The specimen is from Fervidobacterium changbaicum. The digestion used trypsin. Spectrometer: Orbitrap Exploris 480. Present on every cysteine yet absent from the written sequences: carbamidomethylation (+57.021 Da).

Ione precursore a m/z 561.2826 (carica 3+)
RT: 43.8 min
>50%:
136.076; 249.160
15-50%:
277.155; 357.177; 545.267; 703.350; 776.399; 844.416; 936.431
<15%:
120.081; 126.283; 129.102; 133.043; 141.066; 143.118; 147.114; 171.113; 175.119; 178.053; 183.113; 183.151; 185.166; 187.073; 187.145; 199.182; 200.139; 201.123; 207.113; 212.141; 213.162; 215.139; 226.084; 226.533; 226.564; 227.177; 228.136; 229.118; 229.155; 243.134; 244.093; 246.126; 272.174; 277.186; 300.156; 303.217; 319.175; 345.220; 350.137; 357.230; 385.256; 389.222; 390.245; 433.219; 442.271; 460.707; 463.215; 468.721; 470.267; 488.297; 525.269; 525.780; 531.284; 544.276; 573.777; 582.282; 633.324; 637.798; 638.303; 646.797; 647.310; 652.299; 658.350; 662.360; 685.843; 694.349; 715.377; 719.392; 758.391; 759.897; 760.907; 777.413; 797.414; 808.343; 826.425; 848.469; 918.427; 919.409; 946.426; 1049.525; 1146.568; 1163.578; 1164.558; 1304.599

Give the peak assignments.
147.114 is y1 +K; 303.217 is y2 +R; 662.360 is y6; 719.392 is y7 +G; 776.399 is y8 +G; 936.431 is y9 +C; 468.721 is y9^2; 1049.525 is y10 +I; 525.269 is y10^2; 1163.578 is y11 +N; 582.282 is y11^2; 646.797 is y12^2 +E; 703.350 is y13^2 +L; 759.897 is y14^2 +I; 277.155 is b2 +YI; 390.245 is b3 +L; 633.324 is b5 +EN; 129.102 is y1-H2O; 544.276 is y5-NH3; 758.391 is y8-H2O; 918.427 is y9-H2O; 919.409 is y9-NH3; 573.777 is y11-NH3^2; 637.798 is y12-H2O^2; 638.303 is y12-NH3^2; 694.349 is y13-H2O^2; 946.426 is b8-NH3; 1304.599 is b12-H2O; 249.160 is a2; 199.182 is int IL-CO; 200.139 is int NI-CO; 215.139 is int LE-CO; 226.084 is int EN-H2O; 227.177 is int IL; 228.136 is int NI; 243.134 is int LE; 244.093 is int EN; 357.177 is int LEN; 133.043 is C(cam) immonium; 136.076 is Y immonium

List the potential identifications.
YILENICGGTSNGRK (prob. 0.99)

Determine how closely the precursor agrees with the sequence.
Expected m/z 561.2824; deviation +0.4 ppm.

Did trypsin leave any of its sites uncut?
Yes: after R14 (1 in all).

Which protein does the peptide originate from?
4Fe-4S dicluster domain-containing protein (CBS1_01715, A0ABX5QUE9), residues 403 to 417.